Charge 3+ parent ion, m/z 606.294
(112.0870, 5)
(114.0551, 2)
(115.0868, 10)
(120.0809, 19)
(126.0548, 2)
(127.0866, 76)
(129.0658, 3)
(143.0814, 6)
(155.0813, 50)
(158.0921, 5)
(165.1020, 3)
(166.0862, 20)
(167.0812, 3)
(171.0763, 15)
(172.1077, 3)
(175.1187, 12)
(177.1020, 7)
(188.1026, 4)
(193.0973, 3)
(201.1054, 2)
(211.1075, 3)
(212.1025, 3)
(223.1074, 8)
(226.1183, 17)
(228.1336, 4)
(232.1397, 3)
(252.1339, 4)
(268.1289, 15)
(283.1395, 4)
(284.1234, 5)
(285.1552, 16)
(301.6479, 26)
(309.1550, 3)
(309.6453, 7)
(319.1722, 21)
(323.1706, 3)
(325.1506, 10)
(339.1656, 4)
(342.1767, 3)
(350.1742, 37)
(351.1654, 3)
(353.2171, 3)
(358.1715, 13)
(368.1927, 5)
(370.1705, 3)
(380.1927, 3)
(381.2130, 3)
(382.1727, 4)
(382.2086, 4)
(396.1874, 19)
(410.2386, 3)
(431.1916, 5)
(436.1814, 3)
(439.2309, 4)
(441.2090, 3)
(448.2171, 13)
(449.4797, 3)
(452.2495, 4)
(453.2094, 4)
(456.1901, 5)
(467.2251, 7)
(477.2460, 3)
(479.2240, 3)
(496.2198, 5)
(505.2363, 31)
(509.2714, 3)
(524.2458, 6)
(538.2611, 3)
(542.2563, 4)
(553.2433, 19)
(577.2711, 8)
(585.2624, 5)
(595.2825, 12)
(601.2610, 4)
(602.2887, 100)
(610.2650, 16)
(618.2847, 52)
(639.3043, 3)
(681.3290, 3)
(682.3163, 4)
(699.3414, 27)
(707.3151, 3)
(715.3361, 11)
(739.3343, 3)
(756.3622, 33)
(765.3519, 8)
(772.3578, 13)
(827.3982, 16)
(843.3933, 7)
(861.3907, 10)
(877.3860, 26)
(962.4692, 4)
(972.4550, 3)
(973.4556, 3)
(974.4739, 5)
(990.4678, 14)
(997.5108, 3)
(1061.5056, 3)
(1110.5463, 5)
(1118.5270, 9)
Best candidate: GPP(+15.99)GPMGPP(+15.99)GLAGPPGESGR
Match probability: 0.70
Not ruled out: GPPGPM(+15.99)GPP(+15.99)GLAGPPGESGR (0.05); GP(+15.99)PGPMGPP(+15.99)GLAGPPGESGR (0.05); GPPGP(+15.99)MGPP(+15.99)GLAGPPGESGR (0.05)
Assignments, taking the likeliest candidate: 175.1187 (y1) | 232.1397 (y2) | 319.1722 (y3) | 448.2171 (y4) | 505.2363 (y5) | 602.2887 (y6) | 301.6479 (y6²⁺) | 699.3414 (y7) | 350.1742 (y7²⁺) | 756.3622 (y8) | 827.3982 (y9) | 997.5108 (y11) | 1110.5463 (y12) | 155.0813 (b2) | 268.1289 (b3) | 325.1506 (b4) | 553.2433 (b6) | 610.2650 (b7) | 707.3151 (b8) | 877.3860 (b10) | 990.4678 (b11) | 1061.5056 (b12) | 1118.5270 (b13) | 158.0921 (y1-NH3) | 431.1916 (y4-NH3) | 585.2624 (y6-NH3) | 681.3290 (y7-H2O) | 682.3163 (y7-NH3) | 739.3343 (y8-NH3) | 370.1705 (y8-NH3²⁺) | 972.4550 (b11-H2O) | 127.0866 (a2) | 962.4692 (a11) | 129.0658 (internal-AG) | 143.0814 (internal-P(+15.99)G-CO) | 171.0763 (internal-P(+15.99)G) | 211.1075 (internal-PP(+15.99)) | 226.1183 (internal-AGP) | 252.1339 (internal-GPP) | 284.1234 (internal-PGE) | 309.1550 (internal-GPPG) | 323.1706 (internal-AGPP) | 381.2130 (internal-PP(+15.99)GL) | 452.2495 (internal-PP(+15.99)GLA) | 456.1901 (internal-P(+15.99)GPMG) | 496.2198 (internal-PP(+15.99)GPM) | 509.2714 (internal-PP(+15.99)GLAG) | 112.0870 (immonium R-NH3) | 973.4556 (b11-H2O 13C)

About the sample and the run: Origin (species): Homo sapiens. Conditions of this sample: material: Dupuytren's nodule explant tissue; clinical group: Dupuytren's disease. The digesting enzyme was trypsin. Acquired on Q Exactive.